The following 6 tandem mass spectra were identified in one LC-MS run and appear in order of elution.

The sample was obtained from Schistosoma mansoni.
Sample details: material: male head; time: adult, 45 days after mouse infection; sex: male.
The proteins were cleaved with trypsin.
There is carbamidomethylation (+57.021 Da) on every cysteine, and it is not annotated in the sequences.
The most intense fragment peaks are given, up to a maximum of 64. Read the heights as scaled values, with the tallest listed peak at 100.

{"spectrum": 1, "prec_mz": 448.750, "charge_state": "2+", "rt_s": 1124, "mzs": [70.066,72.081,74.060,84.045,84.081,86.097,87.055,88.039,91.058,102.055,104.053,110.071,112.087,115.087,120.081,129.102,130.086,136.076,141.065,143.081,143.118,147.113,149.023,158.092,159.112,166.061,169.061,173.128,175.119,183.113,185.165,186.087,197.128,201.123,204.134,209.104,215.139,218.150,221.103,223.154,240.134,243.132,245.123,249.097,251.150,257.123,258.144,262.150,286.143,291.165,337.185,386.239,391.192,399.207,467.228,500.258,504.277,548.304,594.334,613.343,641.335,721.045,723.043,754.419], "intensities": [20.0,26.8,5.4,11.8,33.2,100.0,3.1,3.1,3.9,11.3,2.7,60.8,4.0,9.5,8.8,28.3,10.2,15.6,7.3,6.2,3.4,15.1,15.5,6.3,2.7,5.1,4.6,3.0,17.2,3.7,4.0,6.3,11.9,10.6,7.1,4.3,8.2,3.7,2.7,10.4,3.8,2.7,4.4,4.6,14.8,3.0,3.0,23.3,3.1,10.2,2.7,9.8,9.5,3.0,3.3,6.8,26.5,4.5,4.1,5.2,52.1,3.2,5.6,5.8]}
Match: AALHLESR
Match probability: 99%
Runners-up: -
PTMs: none
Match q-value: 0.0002
Stretches of unproven order: none
Fragment ions: imm. E-H2O = 84.045, imm. L/I = 86.097, imm. E = 102.055, imm. H = 110.071, imm. R-NH3 = 112.087, a2+ = 115.087, b2+ = 143.081, y1-NH3+ = 158.092, y1+ = 175.119, internal LE-CO = 215.139, internal LH-CO = 223.154, internal LE = 243.132, y2-NH3+ = 245.123, internal LH = 251.150, y2+ = 262.150, y3+ = 391.192, internal HLES = 467.228, y4+ = 504.277, y5+ = 641.335, y6+ = 754.419

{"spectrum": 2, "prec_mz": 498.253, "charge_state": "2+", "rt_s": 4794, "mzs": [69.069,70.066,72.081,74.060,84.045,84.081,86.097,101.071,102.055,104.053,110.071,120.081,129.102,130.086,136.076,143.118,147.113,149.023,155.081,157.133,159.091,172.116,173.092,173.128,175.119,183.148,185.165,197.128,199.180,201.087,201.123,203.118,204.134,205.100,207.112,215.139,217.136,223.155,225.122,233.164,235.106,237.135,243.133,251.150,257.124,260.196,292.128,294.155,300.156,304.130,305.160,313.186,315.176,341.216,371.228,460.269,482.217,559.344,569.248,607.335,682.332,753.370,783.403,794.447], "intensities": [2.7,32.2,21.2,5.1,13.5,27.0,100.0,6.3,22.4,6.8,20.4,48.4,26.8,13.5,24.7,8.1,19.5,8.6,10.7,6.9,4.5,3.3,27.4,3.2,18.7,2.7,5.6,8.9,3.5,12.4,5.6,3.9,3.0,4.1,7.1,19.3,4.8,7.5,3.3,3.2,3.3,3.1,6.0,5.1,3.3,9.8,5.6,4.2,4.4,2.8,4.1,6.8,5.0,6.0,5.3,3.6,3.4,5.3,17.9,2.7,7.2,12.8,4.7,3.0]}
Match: ELALSCFR
Match probability: 99%
Runners-up: -
PTMs: only the fixed ones
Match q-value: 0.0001
Stretches of unproven order: E1-L2, C6-F7
Fragment ions: imm. E-H2O = 84.045, imm. L/I = 86.097, a1+ = 102.055, imm. F = 120.081, y1+ = 175.119, a2+ = 215.139, b2-H2O+ = 225.122, b2+ = 243.133, y2-NH3+ = 305.160, y3+ = 482.217, y4+ = 569.248, y5+ = 682.332, y6+ = 753.370

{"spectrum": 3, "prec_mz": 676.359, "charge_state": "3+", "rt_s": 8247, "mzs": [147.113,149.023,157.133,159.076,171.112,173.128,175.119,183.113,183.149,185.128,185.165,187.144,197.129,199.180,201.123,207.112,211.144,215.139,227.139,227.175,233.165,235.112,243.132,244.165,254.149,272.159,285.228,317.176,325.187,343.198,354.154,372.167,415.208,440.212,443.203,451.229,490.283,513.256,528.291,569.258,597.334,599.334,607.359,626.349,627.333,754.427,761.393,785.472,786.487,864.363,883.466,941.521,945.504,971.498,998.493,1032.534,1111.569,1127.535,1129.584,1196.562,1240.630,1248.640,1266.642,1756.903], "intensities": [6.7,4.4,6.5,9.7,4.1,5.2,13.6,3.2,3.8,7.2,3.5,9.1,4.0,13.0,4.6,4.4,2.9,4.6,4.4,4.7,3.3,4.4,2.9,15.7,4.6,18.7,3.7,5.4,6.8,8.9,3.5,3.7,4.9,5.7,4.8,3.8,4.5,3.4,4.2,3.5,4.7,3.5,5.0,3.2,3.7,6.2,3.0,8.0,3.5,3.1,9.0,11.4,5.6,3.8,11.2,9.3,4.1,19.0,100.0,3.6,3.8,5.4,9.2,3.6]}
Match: SALAIASFHPSCPVVAIMR
Match probability: 99%
Runners-up: -
PTMs: only the fixed ones
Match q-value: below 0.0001
From protein: Pyruvate kinase (A0A5K4EZZ9)
Position in protein: 437-455
Species: Schistosoma mansoni
Stretches of unproven order: S1-A2, I5-F8, P13-V15, A16-M18
Fragment ions: internal AL-CO = 157.133, b2+ = 159.076, internal VA = 171.112, y1+ = 175.119, internal AL = 185.128, internal PV = 197.129, a3+ = 244.165, b3-H2O+ = 254.149, b3+ = 272.159, b4-H2O+ = 325.187, b4+ = 343.198, internal SFH-H2O = 354.154, internal SFH = 372.167, internal ASFH = 443.203, y4+ = 490.283, y7+ = 785.472, y8+ = 945.504, y9+ = 1032.534, y10-H2O+ = 1111.569, y10+ = 1129.584, y11-H2O+ = 1248.640, y11+ = 1266.642

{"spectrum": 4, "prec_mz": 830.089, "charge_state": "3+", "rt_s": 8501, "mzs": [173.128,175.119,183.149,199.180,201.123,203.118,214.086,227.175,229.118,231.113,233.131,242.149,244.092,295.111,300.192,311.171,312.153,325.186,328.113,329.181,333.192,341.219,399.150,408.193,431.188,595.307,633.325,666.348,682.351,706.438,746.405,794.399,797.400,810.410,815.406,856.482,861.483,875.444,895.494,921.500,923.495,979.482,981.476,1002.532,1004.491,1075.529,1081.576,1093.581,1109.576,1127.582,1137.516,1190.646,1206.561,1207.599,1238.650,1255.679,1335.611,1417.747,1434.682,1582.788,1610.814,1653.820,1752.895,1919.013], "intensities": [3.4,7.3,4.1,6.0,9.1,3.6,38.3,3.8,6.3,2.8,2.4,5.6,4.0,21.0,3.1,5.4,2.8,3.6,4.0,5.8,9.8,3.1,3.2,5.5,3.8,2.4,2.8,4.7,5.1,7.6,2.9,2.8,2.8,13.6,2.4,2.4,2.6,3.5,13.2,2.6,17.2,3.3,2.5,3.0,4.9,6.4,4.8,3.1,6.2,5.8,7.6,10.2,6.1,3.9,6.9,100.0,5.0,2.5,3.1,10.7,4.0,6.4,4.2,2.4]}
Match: FM(ox)IQSIVAPDDPRPTTEQLWK
Match probability: 90%
Runners-up: -
PTMs: oxidation on M2
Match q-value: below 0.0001
From protein: Putative vesicle-associated membrane protein (Vamp) (G4VKP4)
Position in protein: 89-109
Species: Schistosoma mansoni
Stretches of unproven order: F1-M2, Q4-I6, P9-D11, P12-R13, P14-L19, W20-K21
Fragment ions: b2-CH4SO+ = 231.113, b2+ = 295.111, internal SIV = 300.192, internal IQS-H2O = 311.171, internal PDD = 328.113, internal IQS = 329.181, y2+ = 333.192, internal APDD = 399.150, b3+ = 408.193, internal PRPTTE = 682.351, y8+ = 1002.532, y10-NH3+ = 1238.650, y10+ = 1255.679, y13+ = 1582.788, y14+ = 1653.820, y15+ = 1752.895

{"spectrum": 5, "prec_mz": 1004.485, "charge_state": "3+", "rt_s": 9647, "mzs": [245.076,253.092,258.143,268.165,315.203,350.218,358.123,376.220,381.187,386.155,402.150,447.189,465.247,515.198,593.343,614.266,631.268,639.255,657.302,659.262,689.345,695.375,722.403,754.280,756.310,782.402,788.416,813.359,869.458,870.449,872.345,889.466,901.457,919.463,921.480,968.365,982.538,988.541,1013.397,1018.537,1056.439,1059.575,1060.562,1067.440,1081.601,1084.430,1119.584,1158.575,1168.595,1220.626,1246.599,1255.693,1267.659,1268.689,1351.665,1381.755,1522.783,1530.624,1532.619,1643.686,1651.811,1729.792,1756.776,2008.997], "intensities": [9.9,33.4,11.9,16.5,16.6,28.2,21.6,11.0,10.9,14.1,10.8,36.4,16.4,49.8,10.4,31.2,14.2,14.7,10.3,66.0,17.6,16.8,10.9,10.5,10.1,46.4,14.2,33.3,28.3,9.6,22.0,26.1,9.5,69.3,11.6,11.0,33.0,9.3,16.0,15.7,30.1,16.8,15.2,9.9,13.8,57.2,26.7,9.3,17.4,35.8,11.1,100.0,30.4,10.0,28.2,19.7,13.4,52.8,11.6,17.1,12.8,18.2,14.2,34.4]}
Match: RDEEEPPCAPSFDILPVAVTVTEGSPAK
Match probability: 90%
Runners-up: -
PTMs: only the fixed ones
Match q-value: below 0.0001
Stretches of unproven order: R1-E5, P7-C8, P10-D13, P16-V17, T22-S25, P26-K28
Fragment ions: internal PVA = 268.165, y3+ = 315.203, internal PSFD = 447.189, a5+ = 631.268, b5+ = 659.262, y7+ = 689.345, b6+ = 756.310, y8+ = 788.416, b14-H2O++ = 813.359, y9+ = 889.466, y10+ = 988.541, b8+ = 1013.397, a9+ = 1056.439, y11+ = 1059.575, b9+ = 1084.430, y22-H2O++ = 1119.584, y23-NH3++ = 1168.595, y13+ = 1255.693, b13+ = 1530.624, b14+ = 1643.686, b15+ = 1756.776

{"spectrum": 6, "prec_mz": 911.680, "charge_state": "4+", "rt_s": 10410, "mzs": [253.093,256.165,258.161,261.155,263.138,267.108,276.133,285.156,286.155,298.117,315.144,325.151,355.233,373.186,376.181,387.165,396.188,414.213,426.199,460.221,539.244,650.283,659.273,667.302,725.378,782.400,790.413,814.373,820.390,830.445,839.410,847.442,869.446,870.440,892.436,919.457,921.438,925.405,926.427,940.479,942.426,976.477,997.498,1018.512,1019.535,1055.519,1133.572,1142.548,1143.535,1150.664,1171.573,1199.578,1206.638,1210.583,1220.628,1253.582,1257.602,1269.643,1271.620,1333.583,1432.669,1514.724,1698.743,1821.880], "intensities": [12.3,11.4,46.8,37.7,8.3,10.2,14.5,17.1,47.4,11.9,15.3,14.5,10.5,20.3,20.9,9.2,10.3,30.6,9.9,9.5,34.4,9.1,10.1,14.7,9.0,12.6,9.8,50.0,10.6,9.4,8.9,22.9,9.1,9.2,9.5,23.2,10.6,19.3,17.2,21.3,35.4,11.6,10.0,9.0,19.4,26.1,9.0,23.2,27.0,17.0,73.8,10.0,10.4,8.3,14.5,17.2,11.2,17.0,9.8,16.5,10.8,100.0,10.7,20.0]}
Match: VWQVNAVTHSYWASFSHEPFQSIQFQYDNK
Match probability: 90%
Runners-up: -
PTMs: none
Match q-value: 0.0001
From protein: Antigen Sm21.7 (SM21.7, P32070)
Position in protein: 145-174
Species: Schistosoma mansoni
Stretches of unproven order: V1-W2, V4-E18, P19-Q21, N29-K30
Fragment ions: a2+ = 258.161, y2+ = 261.155, internal HE = 267.108, internal FQ = 276.133, internal VNA = 285.156, b2+ = 286.155, internal WQ = 315.144, y5-H2O++ = 325.151, internal PFQ = 373.186, y3+ = 376.181, b3+ = 414.213, internal PFQS = 460.221, y4+ = 539.244, y5-NH3+ = 650.283, y5+ = 667.302, y6+ = 814.373, y7-NH3+ = 925.405, y7+ = 942.426, b9-NH3+ = 1018.512, y8+ = 1055.519, y9+ = 1142.548, y10-NH3+ = 1253.582, y12+ = 1514.724